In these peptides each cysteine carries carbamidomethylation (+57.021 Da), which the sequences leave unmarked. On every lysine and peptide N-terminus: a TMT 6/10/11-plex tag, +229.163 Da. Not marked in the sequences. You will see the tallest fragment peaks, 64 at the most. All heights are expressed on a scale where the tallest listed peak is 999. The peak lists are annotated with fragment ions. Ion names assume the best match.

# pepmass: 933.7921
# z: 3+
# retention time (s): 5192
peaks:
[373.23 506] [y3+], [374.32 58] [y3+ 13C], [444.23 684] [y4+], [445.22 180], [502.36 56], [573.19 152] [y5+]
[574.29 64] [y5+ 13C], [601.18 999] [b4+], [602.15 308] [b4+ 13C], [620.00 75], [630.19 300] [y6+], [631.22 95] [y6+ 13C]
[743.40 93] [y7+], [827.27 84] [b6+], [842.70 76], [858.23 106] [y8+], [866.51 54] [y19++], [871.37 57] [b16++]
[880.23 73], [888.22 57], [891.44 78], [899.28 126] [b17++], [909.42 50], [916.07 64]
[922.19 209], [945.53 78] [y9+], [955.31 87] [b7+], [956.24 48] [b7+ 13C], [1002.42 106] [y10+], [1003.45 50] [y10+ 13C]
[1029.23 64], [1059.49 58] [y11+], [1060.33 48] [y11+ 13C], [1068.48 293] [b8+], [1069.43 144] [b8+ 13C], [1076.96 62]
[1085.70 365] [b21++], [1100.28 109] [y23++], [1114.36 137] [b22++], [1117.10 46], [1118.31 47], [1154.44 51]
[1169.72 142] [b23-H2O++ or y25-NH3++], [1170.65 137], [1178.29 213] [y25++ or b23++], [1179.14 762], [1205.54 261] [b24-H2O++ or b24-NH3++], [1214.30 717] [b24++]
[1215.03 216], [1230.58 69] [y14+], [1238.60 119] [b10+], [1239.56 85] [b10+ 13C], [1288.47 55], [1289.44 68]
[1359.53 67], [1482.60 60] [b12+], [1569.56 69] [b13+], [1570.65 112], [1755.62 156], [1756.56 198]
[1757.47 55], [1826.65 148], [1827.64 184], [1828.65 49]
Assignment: TNGVPEQIGLDESGGGGGSDLGEAPTR, probability 99%
Chemical formula: C112[13C]4H188N33[15N]O46 | Precursor mass error: +0.8 ppm | Explained intensity: 67% | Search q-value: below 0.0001 | From protein: Cyclin-dependent kinase 16 (Cdk16, Q04735) | Residues: 24-50 | Taxon: Mus musculus | Order taken from the database: T1-V4, P5-E6, G9-L10, D11-E12, P25-R27

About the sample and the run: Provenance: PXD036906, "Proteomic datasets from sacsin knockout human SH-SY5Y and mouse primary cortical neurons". organism=Mus musculus. Protease: trypsin. Fragmentation = CID. Fragment m/z values are accurate only to about 0.5.